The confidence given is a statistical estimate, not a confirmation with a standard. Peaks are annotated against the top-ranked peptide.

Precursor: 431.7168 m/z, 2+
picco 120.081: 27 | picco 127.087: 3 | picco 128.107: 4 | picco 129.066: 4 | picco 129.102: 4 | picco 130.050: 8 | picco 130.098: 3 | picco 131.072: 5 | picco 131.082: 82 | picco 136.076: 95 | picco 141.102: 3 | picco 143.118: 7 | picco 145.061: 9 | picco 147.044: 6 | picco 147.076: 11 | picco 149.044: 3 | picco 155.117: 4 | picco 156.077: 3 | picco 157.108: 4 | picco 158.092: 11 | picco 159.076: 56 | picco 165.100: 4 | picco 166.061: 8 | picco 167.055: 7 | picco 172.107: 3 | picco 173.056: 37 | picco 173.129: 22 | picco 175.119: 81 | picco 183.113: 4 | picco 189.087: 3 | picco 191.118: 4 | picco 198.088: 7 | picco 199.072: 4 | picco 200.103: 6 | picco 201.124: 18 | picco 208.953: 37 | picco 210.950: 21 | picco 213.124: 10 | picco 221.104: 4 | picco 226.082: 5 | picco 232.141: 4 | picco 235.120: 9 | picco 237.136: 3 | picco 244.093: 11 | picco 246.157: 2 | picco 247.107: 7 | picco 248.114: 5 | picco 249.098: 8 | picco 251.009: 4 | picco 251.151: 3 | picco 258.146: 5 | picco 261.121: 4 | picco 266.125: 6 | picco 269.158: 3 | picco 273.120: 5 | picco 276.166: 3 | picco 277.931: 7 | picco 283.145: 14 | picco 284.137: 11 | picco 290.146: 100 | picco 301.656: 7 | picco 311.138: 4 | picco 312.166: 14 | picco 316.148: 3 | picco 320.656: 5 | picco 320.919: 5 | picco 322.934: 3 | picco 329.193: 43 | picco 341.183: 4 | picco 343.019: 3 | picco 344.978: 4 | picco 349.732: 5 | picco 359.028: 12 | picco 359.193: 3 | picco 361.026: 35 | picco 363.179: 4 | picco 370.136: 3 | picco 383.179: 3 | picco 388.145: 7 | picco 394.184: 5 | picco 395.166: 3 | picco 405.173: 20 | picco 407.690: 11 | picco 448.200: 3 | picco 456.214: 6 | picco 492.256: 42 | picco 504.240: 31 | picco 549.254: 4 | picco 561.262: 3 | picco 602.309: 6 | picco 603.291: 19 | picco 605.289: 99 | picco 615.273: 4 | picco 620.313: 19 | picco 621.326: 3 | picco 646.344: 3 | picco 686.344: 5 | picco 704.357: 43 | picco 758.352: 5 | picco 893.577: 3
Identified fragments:
y1 +R 175.119
y2 +D 290.146
y3 +D 405.173
y4 +V 504.240
y5 +T 605.289
y6 +V 704.357
b2 +SA 159.076
b3 +V 258.146
b4 +T 359.193
y1-H2O 157.108
y1-NH3 158.092
y2-NH3 273.120
y3-NH3 388.145
y6-H2O 686.344
b4-H2O 341.183
a2 131.082
internal VT-CO 173.129
internal VT-H2O 183.113
internal VT 201.124
internal TVD 316.148
Possible peptides:
1. SAVTVDDR [secure]
Calculated monoisotopic mass: 861.4192 Da | Error: -0.2 ppm | Cleavages seen: 6 of 7 | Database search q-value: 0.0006 | Protein: Proteasome activator complex subunit 4 C-terminal domain-containing protein (PTSG_08916, F2UL26) | Protein's organism: Salpingoeca rosetta | Measured neutral mass: 861.419 Da | Order not fixed by the main ion series: S1-A2

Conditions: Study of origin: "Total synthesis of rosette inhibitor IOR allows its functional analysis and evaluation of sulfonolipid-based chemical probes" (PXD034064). Peptides were produced with trypsin as the protease.